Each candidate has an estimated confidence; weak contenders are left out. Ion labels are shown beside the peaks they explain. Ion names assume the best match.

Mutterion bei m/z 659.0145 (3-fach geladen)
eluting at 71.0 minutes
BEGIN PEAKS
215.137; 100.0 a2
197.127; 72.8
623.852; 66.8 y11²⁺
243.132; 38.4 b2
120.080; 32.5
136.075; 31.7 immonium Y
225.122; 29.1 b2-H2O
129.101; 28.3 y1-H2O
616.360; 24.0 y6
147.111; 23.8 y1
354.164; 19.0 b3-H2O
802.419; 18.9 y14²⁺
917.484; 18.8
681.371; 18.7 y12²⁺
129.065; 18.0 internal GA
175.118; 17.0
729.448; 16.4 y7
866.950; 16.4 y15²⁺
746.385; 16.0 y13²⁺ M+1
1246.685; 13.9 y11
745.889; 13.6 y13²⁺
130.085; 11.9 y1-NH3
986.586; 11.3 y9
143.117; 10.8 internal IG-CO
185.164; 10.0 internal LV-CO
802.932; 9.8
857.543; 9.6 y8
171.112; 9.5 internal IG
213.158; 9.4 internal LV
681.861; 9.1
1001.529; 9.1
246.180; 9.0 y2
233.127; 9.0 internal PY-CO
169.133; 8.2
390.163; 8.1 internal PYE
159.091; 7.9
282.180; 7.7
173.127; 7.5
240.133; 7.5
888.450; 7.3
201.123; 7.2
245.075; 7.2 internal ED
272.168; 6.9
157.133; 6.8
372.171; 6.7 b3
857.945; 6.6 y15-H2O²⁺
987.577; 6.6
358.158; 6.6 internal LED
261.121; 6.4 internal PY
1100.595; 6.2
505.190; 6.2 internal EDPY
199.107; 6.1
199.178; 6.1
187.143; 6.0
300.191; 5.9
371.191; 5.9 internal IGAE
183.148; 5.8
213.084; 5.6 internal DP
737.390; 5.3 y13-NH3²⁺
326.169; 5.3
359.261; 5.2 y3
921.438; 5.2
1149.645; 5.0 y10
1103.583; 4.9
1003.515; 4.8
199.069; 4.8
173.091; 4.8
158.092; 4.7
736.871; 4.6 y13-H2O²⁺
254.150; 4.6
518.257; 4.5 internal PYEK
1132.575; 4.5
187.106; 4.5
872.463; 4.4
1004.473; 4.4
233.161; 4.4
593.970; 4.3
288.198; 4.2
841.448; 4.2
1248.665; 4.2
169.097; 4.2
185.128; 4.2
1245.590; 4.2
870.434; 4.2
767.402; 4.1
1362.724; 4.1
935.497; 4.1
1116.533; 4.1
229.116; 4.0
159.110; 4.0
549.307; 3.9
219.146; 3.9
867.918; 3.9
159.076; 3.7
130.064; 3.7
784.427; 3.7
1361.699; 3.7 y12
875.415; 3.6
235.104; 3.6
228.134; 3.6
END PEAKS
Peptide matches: {"EIELEDPYEKIGAELVK": "99%"}
Formula: C89H143N19O31; Mass error: +1.0 ppm; Share of listed intensity explained: 61%; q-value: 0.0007; Observed mass: 1974.022 Da

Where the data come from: Conditions of this sample: material: tomb wall material. The protease here was trypsin. Instrument = Orbitrap Exploris 480.